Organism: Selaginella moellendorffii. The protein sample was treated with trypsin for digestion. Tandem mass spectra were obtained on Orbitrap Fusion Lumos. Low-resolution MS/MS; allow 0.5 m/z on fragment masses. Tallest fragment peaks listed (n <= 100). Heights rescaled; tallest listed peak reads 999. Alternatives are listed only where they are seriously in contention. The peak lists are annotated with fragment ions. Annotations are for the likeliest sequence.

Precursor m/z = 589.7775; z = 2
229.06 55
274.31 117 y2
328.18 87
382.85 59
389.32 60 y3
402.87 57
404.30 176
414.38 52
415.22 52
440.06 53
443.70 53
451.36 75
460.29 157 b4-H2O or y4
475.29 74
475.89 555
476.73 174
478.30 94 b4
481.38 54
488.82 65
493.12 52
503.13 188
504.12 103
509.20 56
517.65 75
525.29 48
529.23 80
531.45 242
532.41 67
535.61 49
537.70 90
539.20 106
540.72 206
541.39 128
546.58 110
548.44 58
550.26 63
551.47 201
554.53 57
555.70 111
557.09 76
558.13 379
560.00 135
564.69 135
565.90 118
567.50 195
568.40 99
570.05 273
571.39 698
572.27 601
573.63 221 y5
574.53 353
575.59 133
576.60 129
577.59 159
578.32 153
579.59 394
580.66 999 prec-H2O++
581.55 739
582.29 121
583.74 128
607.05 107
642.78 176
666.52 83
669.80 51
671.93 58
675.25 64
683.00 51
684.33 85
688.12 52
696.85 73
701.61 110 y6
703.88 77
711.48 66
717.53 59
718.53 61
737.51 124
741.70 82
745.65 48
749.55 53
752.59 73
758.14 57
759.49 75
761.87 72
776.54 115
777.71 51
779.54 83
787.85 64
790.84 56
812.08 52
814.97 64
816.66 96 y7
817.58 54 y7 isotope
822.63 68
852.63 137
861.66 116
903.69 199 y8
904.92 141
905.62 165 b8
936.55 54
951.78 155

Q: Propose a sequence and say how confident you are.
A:
- M[Oxidation]QSDQIADVR [confident]

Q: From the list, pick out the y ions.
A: y2, y3, y5, y6, y7 and y8.